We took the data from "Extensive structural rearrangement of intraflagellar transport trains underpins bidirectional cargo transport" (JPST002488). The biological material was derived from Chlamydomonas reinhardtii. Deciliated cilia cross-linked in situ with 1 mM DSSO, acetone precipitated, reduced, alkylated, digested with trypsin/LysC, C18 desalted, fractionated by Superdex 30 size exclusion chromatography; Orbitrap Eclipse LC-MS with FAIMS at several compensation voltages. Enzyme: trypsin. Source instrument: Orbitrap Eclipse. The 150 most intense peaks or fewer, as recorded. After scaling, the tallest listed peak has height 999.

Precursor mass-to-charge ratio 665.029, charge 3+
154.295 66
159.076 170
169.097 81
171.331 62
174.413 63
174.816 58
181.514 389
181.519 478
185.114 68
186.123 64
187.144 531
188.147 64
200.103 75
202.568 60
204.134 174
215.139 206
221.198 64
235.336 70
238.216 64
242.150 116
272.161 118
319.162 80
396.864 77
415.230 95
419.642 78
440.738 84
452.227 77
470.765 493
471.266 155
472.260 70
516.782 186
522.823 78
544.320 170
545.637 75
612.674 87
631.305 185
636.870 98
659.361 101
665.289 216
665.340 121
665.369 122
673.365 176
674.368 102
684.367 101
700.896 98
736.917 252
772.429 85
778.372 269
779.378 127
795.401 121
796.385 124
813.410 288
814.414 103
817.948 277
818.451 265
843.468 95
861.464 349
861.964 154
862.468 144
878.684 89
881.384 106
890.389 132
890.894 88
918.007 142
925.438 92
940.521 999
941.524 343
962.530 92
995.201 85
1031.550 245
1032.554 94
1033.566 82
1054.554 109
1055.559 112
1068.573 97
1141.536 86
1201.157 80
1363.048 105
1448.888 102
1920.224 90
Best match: SALSYAQKLPNQLFIDGK
Reliability: 90%
Modified residues: none
Theoretical neutral mass: 1992.0680 Da
Bonds covered: 8 of 17
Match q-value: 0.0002
From protein: Aldehyde dehydrogenase domain-containing protein (CHLRE_12g500150v5, A0A2K3D399)
Location: 46-63
Taxon: Chlamydomonas reinhardtii
Labelled peaks:
159.076 → b2
186.123 → y2-H2O
204.134 → y2
272.161 → b3
319.162 → y3
636.870 → y11++
700.896 → y12++
817.948 → y14++
818.451 → y14++ isotope
861.464 → y15++
861.964 → y15++ isotope
862.468 → y15++ 2nd isotope
918.007 → y16++
962.530 → b9
1031.550 → y9
1032.554 → y9 isotope
1033.566 → y9 2nd isotope